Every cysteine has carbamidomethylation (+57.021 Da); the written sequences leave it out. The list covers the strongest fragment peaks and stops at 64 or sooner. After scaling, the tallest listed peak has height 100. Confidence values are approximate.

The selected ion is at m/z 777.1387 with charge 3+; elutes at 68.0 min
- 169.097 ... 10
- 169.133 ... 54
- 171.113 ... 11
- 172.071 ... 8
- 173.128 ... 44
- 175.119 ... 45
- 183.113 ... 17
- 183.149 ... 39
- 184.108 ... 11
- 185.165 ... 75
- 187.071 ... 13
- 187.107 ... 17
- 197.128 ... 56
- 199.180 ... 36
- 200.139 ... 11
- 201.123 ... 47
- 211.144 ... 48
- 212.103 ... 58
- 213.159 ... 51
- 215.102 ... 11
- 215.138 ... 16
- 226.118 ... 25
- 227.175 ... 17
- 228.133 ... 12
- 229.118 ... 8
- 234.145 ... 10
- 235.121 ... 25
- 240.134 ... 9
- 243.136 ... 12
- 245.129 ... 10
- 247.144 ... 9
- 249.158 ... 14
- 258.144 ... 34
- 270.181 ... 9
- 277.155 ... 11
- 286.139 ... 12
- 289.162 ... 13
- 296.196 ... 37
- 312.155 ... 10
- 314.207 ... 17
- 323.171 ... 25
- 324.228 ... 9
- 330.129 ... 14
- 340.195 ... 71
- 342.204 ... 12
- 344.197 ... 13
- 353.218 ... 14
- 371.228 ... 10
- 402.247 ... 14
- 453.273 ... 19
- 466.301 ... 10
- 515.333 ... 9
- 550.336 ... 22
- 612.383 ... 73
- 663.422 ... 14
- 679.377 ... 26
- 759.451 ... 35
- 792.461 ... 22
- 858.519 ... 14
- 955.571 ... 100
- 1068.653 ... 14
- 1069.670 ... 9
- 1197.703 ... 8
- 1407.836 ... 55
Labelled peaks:
ion	m/z
y1	175.119
y3	289.162
y4	402.247
y5	515.333
y6	612.383
y7	759.451
y8	858.519
y9	955.571
y10	1068.653
y11	1197.703
y13	1407.836
b2	213.159
b3	314.207
b3-H2O	296.196
b9-NH3 2+	453.273
a2	185.165
int(IGG)	228.133
int(TVG-H2O)	240.134
int(TVG)	258.144
int(VGL)	270.181
int(PLI)	324.228
int(PNK)	340.195
int(PVF)	344.197
int(TVGL)	371.228
int(PNKPL)	550.336
int(PNKPLE)	679.377
Leading candidate: LVTVGLPNKPLELPVFPLIGGR
P(correct): 0.99
PTMs: none
Calculated mass: 2328.3933 Da
Precursor mass error: +0.4 ppm
Bond coverage: 13 of 21
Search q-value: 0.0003
Precursor neutral mass: 2328.394 Da

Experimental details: Enzyme: trypsin. How were the ions fragmented? By HCD.